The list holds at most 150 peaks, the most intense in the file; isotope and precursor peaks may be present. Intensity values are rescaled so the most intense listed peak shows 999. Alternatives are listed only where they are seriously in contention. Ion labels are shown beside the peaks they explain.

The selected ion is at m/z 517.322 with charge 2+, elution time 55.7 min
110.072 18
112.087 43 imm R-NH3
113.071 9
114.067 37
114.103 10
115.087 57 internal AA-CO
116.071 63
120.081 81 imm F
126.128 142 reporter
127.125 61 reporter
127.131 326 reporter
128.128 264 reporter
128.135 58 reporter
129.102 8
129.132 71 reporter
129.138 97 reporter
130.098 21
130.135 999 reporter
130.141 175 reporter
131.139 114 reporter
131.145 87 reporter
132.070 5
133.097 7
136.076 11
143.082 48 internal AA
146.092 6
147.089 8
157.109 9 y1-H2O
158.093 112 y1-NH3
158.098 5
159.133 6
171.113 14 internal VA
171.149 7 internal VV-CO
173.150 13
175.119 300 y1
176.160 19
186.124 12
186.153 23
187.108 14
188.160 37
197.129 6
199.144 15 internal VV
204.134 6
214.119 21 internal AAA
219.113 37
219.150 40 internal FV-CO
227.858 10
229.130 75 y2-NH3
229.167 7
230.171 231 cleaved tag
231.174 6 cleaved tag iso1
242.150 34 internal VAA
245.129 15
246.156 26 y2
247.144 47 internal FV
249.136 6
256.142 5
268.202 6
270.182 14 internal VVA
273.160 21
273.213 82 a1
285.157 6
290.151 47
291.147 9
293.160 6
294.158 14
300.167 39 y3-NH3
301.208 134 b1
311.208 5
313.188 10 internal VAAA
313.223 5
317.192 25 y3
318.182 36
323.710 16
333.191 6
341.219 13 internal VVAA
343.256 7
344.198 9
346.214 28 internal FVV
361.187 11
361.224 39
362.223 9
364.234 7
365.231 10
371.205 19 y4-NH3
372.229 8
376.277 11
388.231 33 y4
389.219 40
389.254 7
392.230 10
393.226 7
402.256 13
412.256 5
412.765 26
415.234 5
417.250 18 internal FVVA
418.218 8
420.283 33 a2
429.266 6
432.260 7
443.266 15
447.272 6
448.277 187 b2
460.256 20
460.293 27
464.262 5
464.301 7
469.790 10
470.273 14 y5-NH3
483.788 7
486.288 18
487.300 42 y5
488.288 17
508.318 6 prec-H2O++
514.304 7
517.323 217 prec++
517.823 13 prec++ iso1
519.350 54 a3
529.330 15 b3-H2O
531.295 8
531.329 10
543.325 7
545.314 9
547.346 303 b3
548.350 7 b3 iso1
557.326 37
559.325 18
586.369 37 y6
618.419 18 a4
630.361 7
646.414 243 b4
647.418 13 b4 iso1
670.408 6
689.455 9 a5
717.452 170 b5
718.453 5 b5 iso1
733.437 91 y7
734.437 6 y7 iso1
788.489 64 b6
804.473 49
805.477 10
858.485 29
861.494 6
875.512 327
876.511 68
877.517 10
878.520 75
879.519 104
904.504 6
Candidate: (tmt)-AFVVAAAR (confidence 99%)
PTMs: a TMT 6/10/11-plex tag on the N-terminus
Formula: C45[13C]4H81N12[15N]O11
Explained intensity: 76%
Bond coverage: 7 of 7
Residues whose order the peaks leave open: none

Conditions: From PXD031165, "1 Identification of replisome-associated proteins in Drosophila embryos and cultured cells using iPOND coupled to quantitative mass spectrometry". Sample organism: Drosophila melanogaster. Sample details: extract: iPOND streptavidin pull-down of EdU-labelled nascent chromatin; multiplexed conditions: EdU pulse and thymidine chase replicates. Proteolysis: trypsin. Fragment ions were generated by HCD.